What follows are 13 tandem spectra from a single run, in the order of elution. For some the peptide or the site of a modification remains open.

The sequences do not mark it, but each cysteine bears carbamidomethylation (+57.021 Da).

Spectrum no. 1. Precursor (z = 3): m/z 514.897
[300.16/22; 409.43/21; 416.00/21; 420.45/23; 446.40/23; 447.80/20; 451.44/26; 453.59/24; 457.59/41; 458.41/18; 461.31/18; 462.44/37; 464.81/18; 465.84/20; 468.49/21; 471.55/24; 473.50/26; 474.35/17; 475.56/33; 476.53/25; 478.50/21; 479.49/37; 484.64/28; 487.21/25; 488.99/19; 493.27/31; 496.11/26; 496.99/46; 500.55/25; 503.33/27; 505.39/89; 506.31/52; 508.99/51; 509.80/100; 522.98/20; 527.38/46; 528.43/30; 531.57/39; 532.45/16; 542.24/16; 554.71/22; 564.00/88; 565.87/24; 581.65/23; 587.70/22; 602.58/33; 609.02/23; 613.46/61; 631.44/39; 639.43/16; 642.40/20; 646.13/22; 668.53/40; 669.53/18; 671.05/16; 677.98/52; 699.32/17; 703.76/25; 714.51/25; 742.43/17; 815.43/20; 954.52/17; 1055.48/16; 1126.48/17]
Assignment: STEVATDCAEKGM[Oxidation]K, 0.90
PTMs: oxidation on M13 | Observed mass: 1541.669 Da
Peak annotations:
[300.16/22 b3-H2O; 409.43/21 y11+++; 416.00/21 n/a; 420.45/23 y7++; 446.40/23 n/a; 447.80/20 n/a; 451.44/26 n/a; 453.59/24 n/a; 457.59/41 n/a; 458.41/18 n/a; 461.31/18 y4-H2O; 462.44/37 n/a; 464.81/18 n/a; 465.84/20 n/a; 468.49/21 b9++; 471.55/24 n/a; 473.50/26 n/a; 474.35/17 n/a; 475.56/33 n/a; 476.53/25 n/a; 478.50/21 n/a; 479.49/37 y4; 484.64/28 n/a; 487.21/25 n/a; 488.99/19 n/a; 493.27/31 n/a; 496.11/26 n/a; 496.99/46 n/a; 500.55/25 n/a; 503.33/27 n/a; 505.39/89 n/a; 506.31/52 n/a; 508.99/51 precursor-H2O+++; 509.80/100 n/a; 522.98/20 n/a; 527.38/46 n/a; 528.43/30 n/a; 531.57/39 n/a; 532.45/16 n/a; 542.24/16 n/a; 554.71/22 n/a; 564.00/88 y10++; 565.87/24 n/a; 581.65/23 n/a; 587.70/22 n/a; 602.58/33 n/a; 609.02/23 n/a; 613.46/61 y11++; 631.44/39 n/a; 639.43/16 n/a; 642.40/20 n/a; 646.13/22 n/a; 668.53/40 n/a; 669.53/18 n/a; 671.05/16 n/a; 677.98/52 y12++; 699.32/17 n/a; 703.76/25 n/a; 714.51/25 n/a; 742.43/17 n/a; 815.43/20 n/a; 954.52/17 y8; 1055.48/16 y9; 1126.48/17 y10]

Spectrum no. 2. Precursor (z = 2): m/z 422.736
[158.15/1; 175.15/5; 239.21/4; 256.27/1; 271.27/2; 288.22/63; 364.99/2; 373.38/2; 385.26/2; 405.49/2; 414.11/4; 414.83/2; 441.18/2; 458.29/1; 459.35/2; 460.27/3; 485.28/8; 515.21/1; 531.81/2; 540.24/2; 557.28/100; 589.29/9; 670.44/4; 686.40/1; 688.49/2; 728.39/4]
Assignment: VREGDLR, 0.80
Observed mass: 843.457 Da
Peak annotations:
[158.15/1 n/a; 175.15/5 y1; 239.21/4 b2-NH3; 256.27/1 n/a; 271.27/2 y2-NH3; 288.22/63 y2; 364.99/2 n/a; 373.38/2 n/a; 385.26/2 n/a; 405.49/2 n/a; 414.11/4 n/a; 414.83/2 n/a; 441.18/2 n/a; 458.29/1 n/a; 459.35/2 n/a; 460.27/3 y4; 485.28/8 n/a; 515.21/1 n/a; 531.81/2 n/a; 540.24/2 b5-NH3; 557.28/100 b5; 589.29/9 y5; 670.44/4 b6; 686.40/1 n/a; 688.49/2 n/a; 728.39/4 y6-NH3]

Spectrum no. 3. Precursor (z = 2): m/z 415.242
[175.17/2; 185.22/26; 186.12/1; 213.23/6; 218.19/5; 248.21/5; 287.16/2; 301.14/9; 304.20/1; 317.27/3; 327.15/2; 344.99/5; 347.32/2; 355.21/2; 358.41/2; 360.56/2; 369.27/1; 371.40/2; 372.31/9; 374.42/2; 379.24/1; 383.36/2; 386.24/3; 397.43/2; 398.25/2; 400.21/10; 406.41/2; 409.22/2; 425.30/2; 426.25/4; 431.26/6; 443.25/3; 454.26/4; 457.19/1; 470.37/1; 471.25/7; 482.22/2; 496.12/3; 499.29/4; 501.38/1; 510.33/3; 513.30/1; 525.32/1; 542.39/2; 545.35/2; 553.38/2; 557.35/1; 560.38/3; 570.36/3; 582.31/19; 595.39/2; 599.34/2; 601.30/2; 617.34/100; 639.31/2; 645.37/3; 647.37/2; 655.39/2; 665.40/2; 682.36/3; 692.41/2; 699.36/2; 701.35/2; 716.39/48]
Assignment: IVGENVAK, 0.95
PTMs: none | Observed mass: 828.469 Da
Peak annotations:
[175.17/2 n/a; 185.22/26 a2; 186.12/1 n/a; 213.23/6 b2; 218.19/5 y2; 248.21/5 n/a; 287.16/2 n/a; 301.14/9 n/a; 304.20/1 n/a; 317.27/3 y3; 327.15/2 n/a; 344.99/5 n/a; 347.32/2 n/a; 355.21/2 n/a; 358.41/2 n/a; 360.56/2 n/a; 369.27/1 n/a; 371.40/2 n/a; 372.31/9 n/a; 374.42/2 n/a; 379.24/1 n/a; 383.36/2 n/a; 386.24/3 n/a; 397.43/2 n/a; 398.25/2 n/a; 400.21/10 n/a; 406.41/2 n/a; 409.22/2 n/a; 425.30/2 n/a; 426.25/4 n/a; 431.26/6 y4; 443.25/3 n/a; 454.26/4 n/a; 457.19/1 n/a; 470.37/1 n/a; 471.25/7 n/a; 482.22/2 n/a; 496.12/3 n/a; 499.29/4 n/a; 501.38/1 n/a; 510.33/3 n/a; 513.30/1 n/a; 525.32/1 n/a; 542.39/2 n/a; 545.35/2 n/a; 553.38/2 n/a; 557.35/1 n/a; 560.38/3 y5; 570.36/3 n/a; 582.31/19 n/a; 595.39/2 b6-NH3; 599.34/2 y6-H2O; 601.30/2 n/a; 617.34/100 y6; 639.31/2 n/a; 645.37/3 n/a; 647.37/2 n/a; 655.39/2 n/a; 665.40/2 n/a; 682.36/3 n/a; 692.41/2 n/a; 699.36/2 y7-NH3; 701.35/2 n/a; 716.39/48 y7]

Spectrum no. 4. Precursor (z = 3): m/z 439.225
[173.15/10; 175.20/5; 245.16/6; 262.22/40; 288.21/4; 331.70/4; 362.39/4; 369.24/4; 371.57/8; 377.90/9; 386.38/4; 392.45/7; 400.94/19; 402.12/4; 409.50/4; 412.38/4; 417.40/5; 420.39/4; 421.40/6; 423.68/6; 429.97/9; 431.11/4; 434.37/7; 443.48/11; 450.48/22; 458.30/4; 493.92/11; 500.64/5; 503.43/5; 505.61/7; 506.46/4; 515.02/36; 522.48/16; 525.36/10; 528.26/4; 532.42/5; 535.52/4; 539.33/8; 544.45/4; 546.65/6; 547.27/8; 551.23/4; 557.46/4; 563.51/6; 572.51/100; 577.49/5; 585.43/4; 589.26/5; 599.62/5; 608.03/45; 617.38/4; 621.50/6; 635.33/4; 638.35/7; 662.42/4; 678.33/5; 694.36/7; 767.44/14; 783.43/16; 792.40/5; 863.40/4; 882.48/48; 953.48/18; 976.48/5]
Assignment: TADEVPLRGDSR, 0.98
PTMs: none | Observed mass: 1314.653 Da
Peak annotations:
[173.15/10 b2; 175.20/5 y1; 245.16/6 n/a; 262.22/40 y2; 288.21/4 b3; 331.70/4 n/a; 362.39/4 n/a; 369.24/4 n/a; 371.57/8 n/a; 377.90/9 n/a; 386.38/4 n/a; 392.45/7 n/a; 400.94/19 y7++; 402.12/4 n/a; 409.50/4 n/a; 412.38/4 n/a; 417.40/5 n/a; 420.39/4 n/a; 421.40/6 n/a; 423.68/6 n/a; 429.97/9 n/a; 431.11/4 n/a; 434.37/7 y4; 443.48/11 n/a; 450.48/22 y8++; 458.30/4 n/a; 493.92/11 n/a; 500.64/5 n/a; 503.43/5 n/a; 505.61/7 n/a; 506.46/4 n/a; 515.02/36 y9++; 522.48/16 n/a; 525.36/10 n/a; 528.26/4 n/a; 532.42/5 n/a; 535.52/4 n/a; 539.33/8 n/a; 544.45/4 n/a; 546.65/6 n/a; 547.27/8 n/a; 551.23/4 n/a; 557.46/4 n/a; 563.51/6 n/a; 572.51/100 y10++; 577.49/5 n/a; 585.43/4 n/a; 589.26/5 n/a; 599.62/5 n/a; 608.03/45 y11++; 617.38/4 n/a; 621.50/6 n/a; 635.33/4 n/a; 638.35/7 n/a; 662.42/4 n/a; 678.33/5 n/a; 694.36/7 n/a; 767.44/14 n/a; 783.43/16 y7-NH3; 792.40/5 n/a; 863.40/4 n/a; 882.48/48 b8; 953.48/18 n/a; 976.48/5 n/a]

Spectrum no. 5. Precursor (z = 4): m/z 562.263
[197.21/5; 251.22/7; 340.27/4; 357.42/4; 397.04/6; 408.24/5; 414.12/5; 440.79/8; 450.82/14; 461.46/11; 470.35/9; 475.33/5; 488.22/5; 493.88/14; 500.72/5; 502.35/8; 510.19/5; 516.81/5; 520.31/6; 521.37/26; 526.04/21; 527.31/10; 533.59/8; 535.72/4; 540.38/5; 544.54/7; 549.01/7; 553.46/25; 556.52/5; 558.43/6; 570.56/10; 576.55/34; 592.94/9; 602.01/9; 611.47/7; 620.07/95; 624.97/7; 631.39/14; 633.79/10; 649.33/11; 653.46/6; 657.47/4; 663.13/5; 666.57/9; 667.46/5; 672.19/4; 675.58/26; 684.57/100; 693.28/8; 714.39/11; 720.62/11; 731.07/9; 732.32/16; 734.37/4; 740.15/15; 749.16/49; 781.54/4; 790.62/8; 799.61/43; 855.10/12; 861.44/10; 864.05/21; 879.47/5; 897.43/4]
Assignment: no reliable match
Observed mass: 2245.023 Da

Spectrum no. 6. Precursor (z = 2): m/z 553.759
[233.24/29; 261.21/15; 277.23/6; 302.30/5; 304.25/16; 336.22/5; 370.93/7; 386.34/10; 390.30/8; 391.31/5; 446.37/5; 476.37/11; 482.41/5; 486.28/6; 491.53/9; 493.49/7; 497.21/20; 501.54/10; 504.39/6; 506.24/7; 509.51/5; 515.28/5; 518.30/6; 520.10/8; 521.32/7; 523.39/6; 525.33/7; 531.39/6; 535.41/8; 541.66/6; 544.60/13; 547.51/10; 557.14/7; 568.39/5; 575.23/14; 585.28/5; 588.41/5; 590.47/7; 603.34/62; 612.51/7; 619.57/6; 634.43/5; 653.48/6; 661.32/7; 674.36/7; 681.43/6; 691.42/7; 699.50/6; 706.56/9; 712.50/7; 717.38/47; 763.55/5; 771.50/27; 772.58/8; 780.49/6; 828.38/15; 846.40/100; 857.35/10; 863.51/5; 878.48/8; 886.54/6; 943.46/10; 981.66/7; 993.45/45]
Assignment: YGDPVEAAER, 0.90; else IFENPSDER, 0.05
The fragments do not clearly separate these candidates.
PTMs: none | Observed mass: 1105.503 Da
Peak annotations under the best match:
[233.24/29 n/a; 261.21/15 n/a; 277.23/6 n/a; 302.30/5 n/a; 304.25/16 y2; 336.22/5 b3; 370.93/7 n/a; 386.34/10 y7++; 390.30/8 n/a; 391.31/5 n/a; 446.37/5 y4; 476.37/11 n/a; 482.41/5 n/a; 486.28/6 n/a; 491.53/9 n/a; 493.49/7 n/a; 497.21/20 n/a; 501.54/10 n/a; 504.39/6 n/a; 506.24/7 n/a; 509.51/5 n/a; 515.28/5 n/a; 518.30/6 n/a; 520.10/8 n/a; 521.32/7 n/a; 523.39/6 n/a; 525.33/7 n/a; 531.39/6 n/a; 535.41/8 n/a; 541.66/6 n/a; 544.60/13 precursor-H2O++; 547.51/10 n/a; 557.14/7 n/a; 568.39/5 n/a; 575.23/14 y5; 585.28/5 n/a; 588.41/5 n/a; 590.47/7 n/a; 603.34/62 n/a; 612.51/7 n/a; 619.57/6 n/a; 634.43/5 n/a; 653.48/6 n/a; 661.32/7 b6; 674.36/7 y6; 681.43/6 n/a; 691.42/7 n/a; 699.50/6 n/a; 706.56/9 n/a; 712.50/7 n/a; 717.38/47 n/a; 763.55/5 n/a; 771.50/27 y7; 772.58/8 y7 iso1; 780.49/6 n/a; 828.38/15 n/a; 846.40/100 n/a; 857.35/10 n/a; 863.51/5 n/a; 878.48/8 n/a; 886.54/6 y8; 943.46/10 y9; 981.66/7 n/a; 993.45/45 n/a]

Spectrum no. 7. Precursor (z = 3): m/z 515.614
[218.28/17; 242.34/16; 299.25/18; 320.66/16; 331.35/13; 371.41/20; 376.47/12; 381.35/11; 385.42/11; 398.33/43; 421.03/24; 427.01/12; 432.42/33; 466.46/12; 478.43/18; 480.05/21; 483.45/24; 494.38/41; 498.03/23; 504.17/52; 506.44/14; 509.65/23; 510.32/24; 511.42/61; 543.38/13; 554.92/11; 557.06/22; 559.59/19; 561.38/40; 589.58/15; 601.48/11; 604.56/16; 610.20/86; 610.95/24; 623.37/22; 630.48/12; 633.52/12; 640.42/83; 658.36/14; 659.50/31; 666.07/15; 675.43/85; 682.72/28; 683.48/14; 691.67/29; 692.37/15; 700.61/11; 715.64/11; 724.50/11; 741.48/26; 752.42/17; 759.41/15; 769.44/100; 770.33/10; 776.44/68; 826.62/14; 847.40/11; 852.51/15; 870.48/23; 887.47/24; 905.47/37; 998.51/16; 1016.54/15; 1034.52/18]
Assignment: unassigned
Observed mass: 1543.820 Da

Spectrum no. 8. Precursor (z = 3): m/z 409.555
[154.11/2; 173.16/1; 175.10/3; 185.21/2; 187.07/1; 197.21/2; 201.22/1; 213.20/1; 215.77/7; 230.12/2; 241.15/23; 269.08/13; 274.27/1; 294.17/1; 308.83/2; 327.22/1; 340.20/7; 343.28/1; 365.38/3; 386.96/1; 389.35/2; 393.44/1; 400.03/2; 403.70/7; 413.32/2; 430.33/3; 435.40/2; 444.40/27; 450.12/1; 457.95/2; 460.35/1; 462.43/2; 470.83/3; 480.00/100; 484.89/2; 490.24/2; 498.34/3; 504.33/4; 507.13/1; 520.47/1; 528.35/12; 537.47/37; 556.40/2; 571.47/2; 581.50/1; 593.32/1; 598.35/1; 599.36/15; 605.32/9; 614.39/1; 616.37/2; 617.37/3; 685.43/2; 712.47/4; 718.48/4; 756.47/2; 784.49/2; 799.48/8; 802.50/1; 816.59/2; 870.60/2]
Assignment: no peptide assigned
Observed mass: 1225.643 Da

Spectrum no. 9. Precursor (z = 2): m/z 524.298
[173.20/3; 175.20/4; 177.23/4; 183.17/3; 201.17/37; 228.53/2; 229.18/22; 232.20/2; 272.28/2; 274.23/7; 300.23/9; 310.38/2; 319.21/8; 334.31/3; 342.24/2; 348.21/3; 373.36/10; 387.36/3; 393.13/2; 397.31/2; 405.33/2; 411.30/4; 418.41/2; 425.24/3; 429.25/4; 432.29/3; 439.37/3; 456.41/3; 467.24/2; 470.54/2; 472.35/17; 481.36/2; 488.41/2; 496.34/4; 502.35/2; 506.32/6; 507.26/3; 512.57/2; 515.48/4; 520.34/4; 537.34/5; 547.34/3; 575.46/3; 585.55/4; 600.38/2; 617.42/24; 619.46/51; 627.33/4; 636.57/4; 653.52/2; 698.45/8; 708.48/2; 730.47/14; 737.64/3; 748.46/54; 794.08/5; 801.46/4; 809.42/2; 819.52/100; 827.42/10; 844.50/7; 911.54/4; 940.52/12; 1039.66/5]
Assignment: DLAEFVVVR, 0.95
PTMs: none | Observed mass: 1046.581 Da
Peak annotations:
[173.20/3 n/a; 175.20/4 y1; 177.23/4 n/a; 183.17/3 n/a; 201.17/37 a2; 228.53/2 n/a; 229.18/22 b2; 232.20/2 n/a; 272.28/2 a3; 274.23/7 y2; 300.23/9 b3; 310.38/2 n/a; 319.21/8 n/a; 334.31/3 n/a; 342.24/2 n/a; 348.21/3 n/a; 373.36/10 y3; 387.36/3 n/a; 393.13/2 n/a; 397.31/2 n/a; 405.33/2 n/a; 411.30/4 b4-H2O; 418.41/2 n/a; 425.24/3 n/a; 429.25/4 b4; 432.29/3 n/a; 439.37/3 n/a; 456.41/3 n/a; 467.24/2 n/a; 470.54/2 n/a; 472.35/17 y4; 481.36/2 n/a; 488.41/2 n/a; 496.34/4 n/a; 502.35/2 n/a; 506.32/6 n/a; 507.26/3 n/a; 512.57/2 n/a; 515.48/4 n/a; 520.34/4 n/a; 537.34/5 n/a; 547.34/3 n/a; 575.46/3 n/a; 585.55/4 n/a; 600.38/2 n/a; 617.42/24 n/a; 619.46/51 y5; 627.33/4 n/a; 636.57/4 n/a; 653.52/2 n/a; 698.45/8 n/a; 708.48/2 n/a; 730.47/14 y6-H2O; 737.64/3 n/a; 748.46/54 y6; 794.08/5 n/a; 801.46/4 y7-H2O; 809.42/2 n/a; 819.52/100 y7; 827.42/10 n/a; 844.50/7 n/a; 911.54/4 n/a; 940.52/12 n/a; 1039.66/5 n/a]

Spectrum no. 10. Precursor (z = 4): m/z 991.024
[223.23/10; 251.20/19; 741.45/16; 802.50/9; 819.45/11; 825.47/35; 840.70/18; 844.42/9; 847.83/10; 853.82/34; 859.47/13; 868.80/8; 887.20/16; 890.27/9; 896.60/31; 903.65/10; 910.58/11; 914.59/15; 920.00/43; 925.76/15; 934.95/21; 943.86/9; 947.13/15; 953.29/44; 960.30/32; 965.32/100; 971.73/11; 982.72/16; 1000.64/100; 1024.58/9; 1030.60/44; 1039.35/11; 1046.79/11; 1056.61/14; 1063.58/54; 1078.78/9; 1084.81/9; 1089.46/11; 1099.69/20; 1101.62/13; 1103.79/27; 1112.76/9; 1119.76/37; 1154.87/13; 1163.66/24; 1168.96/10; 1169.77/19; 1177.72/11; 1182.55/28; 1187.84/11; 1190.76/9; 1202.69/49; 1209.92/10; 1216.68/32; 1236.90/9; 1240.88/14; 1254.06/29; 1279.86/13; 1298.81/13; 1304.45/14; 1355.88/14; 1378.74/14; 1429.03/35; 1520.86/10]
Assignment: no confident match
Observed mass: 3960.067 Da

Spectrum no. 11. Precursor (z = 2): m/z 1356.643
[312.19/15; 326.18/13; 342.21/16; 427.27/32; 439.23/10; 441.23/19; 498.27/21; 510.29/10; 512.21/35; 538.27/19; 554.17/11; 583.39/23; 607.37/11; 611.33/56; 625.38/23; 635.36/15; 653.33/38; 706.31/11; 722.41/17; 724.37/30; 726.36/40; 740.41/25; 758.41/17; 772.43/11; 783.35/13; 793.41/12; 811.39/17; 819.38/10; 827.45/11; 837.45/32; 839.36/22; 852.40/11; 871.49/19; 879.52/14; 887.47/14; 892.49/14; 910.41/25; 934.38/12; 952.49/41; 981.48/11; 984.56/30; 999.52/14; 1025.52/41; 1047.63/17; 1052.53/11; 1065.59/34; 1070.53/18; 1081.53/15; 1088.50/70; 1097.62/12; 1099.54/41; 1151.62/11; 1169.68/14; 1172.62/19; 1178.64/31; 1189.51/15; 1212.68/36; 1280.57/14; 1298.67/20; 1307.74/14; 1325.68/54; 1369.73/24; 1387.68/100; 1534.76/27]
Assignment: LIDPEPDVDALFPTTPLDDAVDGSEA, 0.90
PTMs: none | Observed mass: 2711.271 Da
Peak annotations:
[312.19/15 n/a; 326.18/13 n/a; 342.21/16 b3; 427.27/32 n/a; 439.23/10 b4; 441.23/19 n/a; 498.27/21 n/a; 510.29/10 n/a; 512.21/35 n/a; 538.27/19 n/a; 554.17/11 n/a; 583.39/23 n/a; 607.37/11 n/a; 611.33/56 n/a; 625.38/23 n/a; 635.36/15 n/a; 653.33/38 n/a; 706.31/11 n/a; 722.41/17 n/a; 724.37/30 n/a; 726.36/40 n/a; 740.41/25 n/a; 758.41/17 n/a; 772.43/11 n/a; 783.35/13 n/a; 793.41/12 n/a; 811.39/17 n/a; 819.38/10 n/a; 827.45/11 n/a; 837.45/32 n/a; 839.36/22 n/a; 852.40/11 n/a; 871.49/19 n/a; 879.52/14 b8; 887.47/14 n/a; 892.49/14 n/a; 910.41/25 n/a; 934.38/12 n/a; 952.49/41 n/a; 981.48/11 n/a; 984.56/30 n/a; 999.52/14 n/a; 1025.52/41 n/a; 1047.63/17 b10-H2O; 1052.53/11 n/a; 1065.59/34 b10; 1070.53/18 y11-H2O; 1081.53/15 n/a; 1088.50/70 y11; 1097.62/12 n/a; 1099.54/41 n/a; 1151.62/11 n/a; 1169.68/14 n/a; 1172.62/19 n/a; 1178.64/31 b11; 1189.51/15 y12; 1212.68/36 n/a; 1280.57/14 n/a; 1298.67/20 n/a; 1307.74/14 b12-H2O; 1325.68/54 b12; 1369.73/24 n/a; 1387.68/100 y14; 1534.76/27 y15]

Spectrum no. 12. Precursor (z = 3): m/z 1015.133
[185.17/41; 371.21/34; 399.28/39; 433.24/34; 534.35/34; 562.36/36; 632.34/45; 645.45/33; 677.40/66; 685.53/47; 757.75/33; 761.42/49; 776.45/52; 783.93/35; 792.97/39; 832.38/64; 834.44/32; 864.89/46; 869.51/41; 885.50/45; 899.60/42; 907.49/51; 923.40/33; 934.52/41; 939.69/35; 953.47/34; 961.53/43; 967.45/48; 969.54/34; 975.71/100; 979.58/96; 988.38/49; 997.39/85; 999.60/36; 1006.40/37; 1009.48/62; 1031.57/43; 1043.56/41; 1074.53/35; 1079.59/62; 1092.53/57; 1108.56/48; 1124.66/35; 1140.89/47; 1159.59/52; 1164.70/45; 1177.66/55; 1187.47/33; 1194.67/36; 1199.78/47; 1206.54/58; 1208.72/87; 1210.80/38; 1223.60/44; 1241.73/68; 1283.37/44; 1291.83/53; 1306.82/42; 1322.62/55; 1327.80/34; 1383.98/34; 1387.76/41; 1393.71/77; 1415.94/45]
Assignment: IVDAYAEAMEEGKGAVSVDGQM[Oxidation]VDEATNK, 0.55; else IVDAYAEAM[Oxidation]EEGKGAVSVDGQMVDEATNK, 0.35
Same sequence; the site is what is uncertain.
Observed mass: 3042.377 Da
Peak annotations under the best match:
[185.17/41 a2; 371.21/34 n/a; 399.28/39 b4; 433.24/34 y4; 534.35/34 n/a; 562.36/36 y5 or b5; 632.34/45 n/a; 645.45/33 n/a; 677.40/66 y6; 685.53/47 n/a; 757.75/33 n/a; 761.42/49 n/a; 776.45/52 y7; 783.93/35 n/a; 792.97/39 n/a; 832.38/64 n/a; 834.44/32 n/a; 864.89/46 n/a; 869.51/41 n/a; 885.50/45 n/a; 899.60/42 n/a; 907.49/51 n/a; 923.40/33 y8; 934.52/41 n/a; 939.69/35 n/a; 953.47/34 n/a; 961.53/43 n/a; 967.45/48 n/a; 969.54/34 n/a; 975.71/100 n/a; 979.58/96 n/a; 988.38/49 n/a; 997.39/85 b20++; 999.60/36 n/a; 1006.40/37 n/a; 1009.48/62 precursor-H2O+++; 1031.57/43 n/a; 1043.56/41 n/a; 1074.53/35 n/a; 1079.59/62 n/a; 1092.53/57 n/a; 1108.56/48 y10; 1124.66/35 n/a; 1140.89/47 n/a; 1159.59/52 n/a; 1164.70/45 n/a; 1177.66/55 n/a; 1187.47/33 n/a; 1194.67/36 n/a; 1199.78/47 n/a; 1206.54/58 n/a; 1208.72/87 n/a; 1210.80/38 n/a; 1223.60/44 y11; 1241.73/68 y24++ or b24++; 1283.37/44 n/a; 1291.83/53 n/a; 1306.82/42 n/a; 1322.62/55 y12; 1327.80/34 n/a; 1383.98/34 n/a; 1387.76/41 n/a; 1393.71/77 n/a; 1415.94/45 n/a]

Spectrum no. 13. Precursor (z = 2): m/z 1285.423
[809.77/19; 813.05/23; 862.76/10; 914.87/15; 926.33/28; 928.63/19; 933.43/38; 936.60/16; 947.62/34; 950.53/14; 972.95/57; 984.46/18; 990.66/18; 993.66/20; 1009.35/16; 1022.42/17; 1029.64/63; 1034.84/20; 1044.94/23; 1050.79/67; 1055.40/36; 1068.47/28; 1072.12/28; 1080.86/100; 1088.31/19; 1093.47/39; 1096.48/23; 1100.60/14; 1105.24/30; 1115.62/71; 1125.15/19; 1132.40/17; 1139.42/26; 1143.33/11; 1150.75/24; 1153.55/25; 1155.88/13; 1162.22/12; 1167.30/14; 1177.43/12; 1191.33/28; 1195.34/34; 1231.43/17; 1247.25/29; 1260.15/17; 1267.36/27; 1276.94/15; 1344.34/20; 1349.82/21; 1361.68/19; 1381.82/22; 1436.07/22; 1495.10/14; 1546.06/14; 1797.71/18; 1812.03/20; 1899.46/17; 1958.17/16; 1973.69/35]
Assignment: no confident match
Observed mass: 2568.831 Da

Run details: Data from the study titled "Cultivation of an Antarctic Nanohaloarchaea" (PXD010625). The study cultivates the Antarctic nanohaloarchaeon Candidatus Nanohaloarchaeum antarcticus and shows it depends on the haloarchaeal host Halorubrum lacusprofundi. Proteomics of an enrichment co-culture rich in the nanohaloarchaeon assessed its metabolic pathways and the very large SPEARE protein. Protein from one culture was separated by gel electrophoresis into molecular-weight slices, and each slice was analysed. Recorded for this sample: run type: fraction series; organism: Candidatus Nanohaloarchaeum antarcticus with Halorubrum lacusprofundi (enrichment co-culture); material: cells (whole cell protein extract); extract: SDS-PAGE gel slice, in-gel trypsin digest; fraction: gel slice below 52 kDa. Peptides were produced with trypsin as the protease. These spectra were measured on Orbitrap Fusion Lumos. MS2 resolution: low (0.5 m/z tolerance).